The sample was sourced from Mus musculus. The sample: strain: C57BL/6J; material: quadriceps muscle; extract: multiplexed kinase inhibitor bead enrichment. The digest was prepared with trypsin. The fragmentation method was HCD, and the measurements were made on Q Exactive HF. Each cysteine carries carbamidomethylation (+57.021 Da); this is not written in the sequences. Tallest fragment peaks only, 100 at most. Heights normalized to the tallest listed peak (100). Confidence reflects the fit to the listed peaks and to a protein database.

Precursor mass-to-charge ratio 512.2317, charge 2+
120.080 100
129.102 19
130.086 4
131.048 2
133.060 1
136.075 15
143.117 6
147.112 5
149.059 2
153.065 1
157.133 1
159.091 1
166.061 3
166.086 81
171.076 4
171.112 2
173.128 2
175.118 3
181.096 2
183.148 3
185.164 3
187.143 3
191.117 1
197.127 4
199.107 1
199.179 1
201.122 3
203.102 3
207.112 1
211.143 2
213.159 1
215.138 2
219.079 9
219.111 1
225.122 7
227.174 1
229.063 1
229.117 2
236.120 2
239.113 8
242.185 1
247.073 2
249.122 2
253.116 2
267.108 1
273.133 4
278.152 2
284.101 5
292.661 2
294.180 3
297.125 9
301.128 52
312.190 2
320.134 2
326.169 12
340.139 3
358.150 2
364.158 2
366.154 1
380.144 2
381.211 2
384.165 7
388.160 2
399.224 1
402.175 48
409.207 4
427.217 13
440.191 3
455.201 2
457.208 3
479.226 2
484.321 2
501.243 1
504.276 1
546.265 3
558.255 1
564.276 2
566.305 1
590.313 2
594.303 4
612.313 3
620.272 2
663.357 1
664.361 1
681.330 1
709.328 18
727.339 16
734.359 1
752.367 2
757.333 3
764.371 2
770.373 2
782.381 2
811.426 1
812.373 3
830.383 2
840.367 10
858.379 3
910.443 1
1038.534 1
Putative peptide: YHTPLDMF
Confidence: 0.95
Mods: none; Chemical formula: C48H66N10O13S; Calculated monoisotopic mass: 1022.4532 Da; Precursor mass error: -4.2 ppm; Matched intensity: 72%; Bonds covered: 5 of 7; From protein: Nebulin (Neb, A0A571BF58); Taxon: Mus musculus; Observed mass: 1022.449 Da; Residues whose order the peaks leave open: Y1-H2, P4-L5
Assigned peaks: 120.08 -> imm(F) | 166.09 -> y1 | 301.13 -> b2 | 402.18 -> b3 | 709.33 -> b6-H2O | 727.34 -> b6 | 136.08 -> imm(Y) | 427.22 -> int TPLD | 326.17 -> int PLD | 840.37 -> b7-H2O | 219.08 -> int DM-CO | 297.13 -> y2 | 239.11 -> int HT | 384.17 -> b3-H2O | 273.13 -> a2 | 594.30 -> b5-H2O | 858.38 -> b7 | 612.31 -> b5 | 201.12 -> int LD-CO | 183.15 -> int PL-CO | 457.21 -> int PLDM | 294.18 -> int TPL-H2O | 830.38 -> a7 | 247.07 -> int DM | 171.11 -> int TP-CO | 229.12 -> int LD | 312.19 -> int TPL | 211.14 -> int PL | 181.10 -> int TP-H2O | 199.11 -> int TP